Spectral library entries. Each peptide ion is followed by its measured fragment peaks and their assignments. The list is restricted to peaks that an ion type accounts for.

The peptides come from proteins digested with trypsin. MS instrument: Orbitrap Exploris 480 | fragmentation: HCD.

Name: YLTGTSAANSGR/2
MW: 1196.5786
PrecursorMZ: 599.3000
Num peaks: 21
136.077 490 imm. Y
175.120 46 y1
215.139 24 internal-LT
230.116 57 internal-SAA
249.161 634 a2
277.157 250 b2
373.185 35 y8-H2O(2+)
378.204 36 b3
433.219 71 y4
452.220 123 y10-H2O(2+)
504.255 110 y5
508.761 41 y11-H2O(2+)
575.296 186 y6
590.294 87 precursor-H2O(2+)
662.325 302 y7
763.373 138 y8
802.386 39 y9-H2O
820.393 429 y9
903.432 88 y10-H2O
921.444 999 y10
1034.523 41 y11
Confidence in the match: near certain

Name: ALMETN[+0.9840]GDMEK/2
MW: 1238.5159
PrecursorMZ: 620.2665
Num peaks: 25
104.053 399 imm. M
129.102 66 y1-H2O
147.113 54 y1
157.134 826 a2
185.129 553 b2
217.137 82 internal-LM-CO
233.095 166 internal-ME-CO
245.133 38 internal-LM
261.091 264 internal-ME
276.158 40 y2
316.169 89 b3
362.139 42 internal-MET
407.196 116 y3
445.216 36 b4
519.200 135 y9-H2O(2+)
522.221 39 y4
528.203 68 y9(2+)
579.245 241 y5
694.272 459 y6
777.309 78 y7-H2O
795.320 999 y7
906.352 244 y8-H2O
924.362 734 y8
1037.393 91 y9-H2O
1055.403 882 y9
Confidence in the match: near certain